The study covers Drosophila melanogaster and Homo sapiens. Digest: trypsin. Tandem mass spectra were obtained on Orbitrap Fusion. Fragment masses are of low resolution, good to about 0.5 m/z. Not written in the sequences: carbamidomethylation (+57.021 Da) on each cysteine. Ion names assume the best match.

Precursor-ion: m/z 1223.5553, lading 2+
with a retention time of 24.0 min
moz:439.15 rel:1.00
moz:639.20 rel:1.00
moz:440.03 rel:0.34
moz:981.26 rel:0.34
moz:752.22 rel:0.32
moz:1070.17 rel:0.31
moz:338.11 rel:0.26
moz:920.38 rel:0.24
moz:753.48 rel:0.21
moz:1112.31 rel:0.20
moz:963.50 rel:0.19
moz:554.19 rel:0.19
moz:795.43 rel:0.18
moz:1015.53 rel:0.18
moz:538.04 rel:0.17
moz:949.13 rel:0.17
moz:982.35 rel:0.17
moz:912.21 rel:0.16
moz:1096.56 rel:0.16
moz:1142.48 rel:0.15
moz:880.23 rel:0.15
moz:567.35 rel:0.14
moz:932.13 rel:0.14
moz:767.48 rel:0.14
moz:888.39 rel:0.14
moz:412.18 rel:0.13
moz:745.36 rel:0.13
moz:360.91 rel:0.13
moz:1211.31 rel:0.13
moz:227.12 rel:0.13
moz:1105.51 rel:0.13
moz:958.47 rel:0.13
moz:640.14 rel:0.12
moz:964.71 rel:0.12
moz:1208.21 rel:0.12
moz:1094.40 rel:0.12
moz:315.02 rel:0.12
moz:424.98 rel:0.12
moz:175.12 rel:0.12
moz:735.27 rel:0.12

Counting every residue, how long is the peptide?
It contains 20 residues.

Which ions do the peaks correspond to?
439.15 y3 | 639.20 y5 | 752.22 y6 | 880.23 y7 | 981.26 y8 | 1112.31 y9 | 888.39 y14^2+ | 932.13 b8 | 735.27 y6-NH3 | 1094.40 y9-H2O | 338.11 b3-H2O or y2 | 538.04 y4 or b5-H2O | 440.03 y3 isotope | 640.14 y5 isotope | 982.35 y8 isotope

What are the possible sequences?
LIEAEDNM[Oxidation]NCQMTQITVTYR (confidence 95%)

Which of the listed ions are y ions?
y3, y5, y6, y7, y8, y9 and y14.

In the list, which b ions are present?
b8.

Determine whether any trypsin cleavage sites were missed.
No.